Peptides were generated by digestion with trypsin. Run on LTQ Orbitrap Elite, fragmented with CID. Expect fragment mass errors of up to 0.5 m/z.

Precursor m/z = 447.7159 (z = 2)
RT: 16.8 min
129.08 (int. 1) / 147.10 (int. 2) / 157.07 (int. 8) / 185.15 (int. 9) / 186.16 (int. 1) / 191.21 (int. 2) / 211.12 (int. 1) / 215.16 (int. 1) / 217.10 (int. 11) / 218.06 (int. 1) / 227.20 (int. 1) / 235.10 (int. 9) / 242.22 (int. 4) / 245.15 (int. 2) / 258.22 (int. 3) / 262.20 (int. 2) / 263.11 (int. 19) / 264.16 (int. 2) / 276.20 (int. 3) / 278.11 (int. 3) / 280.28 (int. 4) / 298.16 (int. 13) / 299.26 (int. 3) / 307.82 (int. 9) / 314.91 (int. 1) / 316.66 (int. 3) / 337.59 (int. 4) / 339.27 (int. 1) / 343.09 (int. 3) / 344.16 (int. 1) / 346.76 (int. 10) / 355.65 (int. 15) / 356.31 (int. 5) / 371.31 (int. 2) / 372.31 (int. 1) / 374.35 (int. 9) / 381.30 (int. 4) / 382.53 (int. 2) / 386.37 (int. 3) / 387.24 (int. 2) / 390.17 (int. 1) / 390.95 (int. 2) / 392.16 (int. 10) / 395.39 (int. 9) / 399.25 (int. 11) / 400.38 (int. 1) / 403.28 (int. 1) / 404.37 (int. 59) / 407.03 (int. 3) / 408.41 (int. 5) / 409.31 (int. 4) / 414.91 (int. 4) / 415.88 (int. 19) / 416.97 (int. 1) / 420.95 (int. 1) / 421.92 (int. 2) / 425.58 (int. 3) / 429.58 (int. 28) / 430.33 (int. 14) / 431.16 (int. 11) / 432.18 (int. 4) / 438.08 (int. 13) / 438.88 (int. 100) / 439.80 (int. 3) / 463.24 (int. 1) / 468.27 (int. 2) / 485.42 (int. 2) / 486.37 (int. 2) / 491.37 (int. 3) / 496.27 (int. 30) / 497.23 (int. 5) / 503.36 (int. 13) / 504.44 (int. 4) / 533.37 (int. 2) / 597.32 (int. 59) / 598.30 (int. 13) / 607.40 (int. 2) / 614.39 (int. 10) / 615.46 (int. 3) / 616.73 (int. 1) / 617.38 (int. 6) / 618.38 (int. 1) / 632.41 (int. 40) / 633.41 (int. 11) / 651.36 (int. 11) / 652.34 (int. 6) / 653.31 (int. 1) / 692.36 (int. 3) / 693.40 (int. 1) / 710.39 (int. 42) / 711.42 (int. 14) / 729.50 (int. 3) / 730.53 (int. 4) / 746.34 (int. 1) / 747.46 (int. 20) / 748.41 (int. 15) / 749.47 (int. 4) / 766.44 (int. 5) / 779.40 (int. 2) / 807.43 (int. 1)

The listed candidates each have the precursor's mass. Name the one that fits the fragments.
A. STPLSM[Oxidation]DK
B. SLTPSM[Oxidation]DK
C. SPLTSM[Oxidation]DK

Answer: C

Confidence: 0.99
What each peak is: y1+ (147.10), a2+ (157.07), b2+ (185.15), b3-H2O+ (280.28), b3+ (298.16), y6++ (355.65), b4-H2O+ (381.30), y3-NH3+ (392.16), y7-H2O++ (395.39), b4+ (399.25), b4+ iso1 (400.38), y7++ (404.37), p-H2O++ (438.88), b5-H2O+ (468.27), b5+ (486.37), y4+ (496.27), y4+ iso1 (497.23), y5+ (597.32), y5+ iso1 (598.30), y6-H2O+ (692.36), y6+ (710.39), y6+ iso1 (711.42), b7+ (748.41), b7+ iso1 (749.47)